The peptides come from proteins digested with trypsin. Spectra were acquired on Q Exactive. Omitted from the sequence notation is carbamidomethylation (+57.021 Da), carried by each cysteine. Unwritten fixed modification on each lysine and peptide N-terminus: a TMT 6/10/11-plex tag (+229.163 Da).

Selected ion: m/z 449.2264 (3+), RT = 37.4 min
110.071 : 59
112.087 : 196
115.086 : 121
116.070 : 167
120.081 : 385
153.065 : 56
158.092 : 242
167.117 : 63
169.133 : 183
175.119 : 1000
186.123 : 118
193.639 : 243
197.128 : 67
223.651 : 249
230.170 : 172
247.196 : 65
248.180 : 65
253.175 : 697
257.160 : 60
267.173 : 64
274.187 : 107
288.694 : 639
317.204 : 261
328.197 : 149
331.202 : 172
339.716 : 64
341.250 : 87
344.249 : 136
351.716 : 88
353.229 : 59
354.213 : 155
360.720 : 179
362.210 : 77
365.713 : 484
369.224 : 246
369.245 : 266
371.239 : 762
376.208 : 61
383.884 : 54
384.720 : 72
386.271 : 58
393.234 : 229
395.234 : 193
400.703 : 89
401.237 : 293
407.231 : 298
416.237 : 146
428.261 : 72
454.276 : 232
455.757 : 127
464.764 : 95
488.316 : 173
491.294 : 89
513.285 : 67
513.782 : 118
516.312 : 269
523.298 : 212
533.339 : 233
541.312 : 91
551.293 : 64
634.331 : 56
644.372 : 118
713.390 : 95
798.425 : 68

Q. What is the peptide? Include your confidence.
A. RFQS(+79.97)M(+15.99)PVR 0.99

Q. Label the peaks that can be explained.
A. y1 at 175.12, y2 at 274.19, y3 at 371.24, y3²⁺ at 186.12, b1 at 386.27, b1²⁺ at 193.64, b2 at 533.34, b2²⁺ at 267.17, b3²⁺ at 331.20, y1-NH3 at 158.09, y2-NH3 at 257.16, y3-H2O at 353.23, y3-NH3 at 354.21, y4-CH4SO at 454.28, b2-NH3 at 516.31, b3-NH3 at 644.37, b4-H3PO4²⁺ at 365.71, immonium R-NH3 at 112.09, immonium F at 120.08, whole tag at 230.17

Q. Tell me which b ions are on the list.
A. b1, b2 and b3.

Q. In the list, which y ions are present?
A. y1, y2 and y3.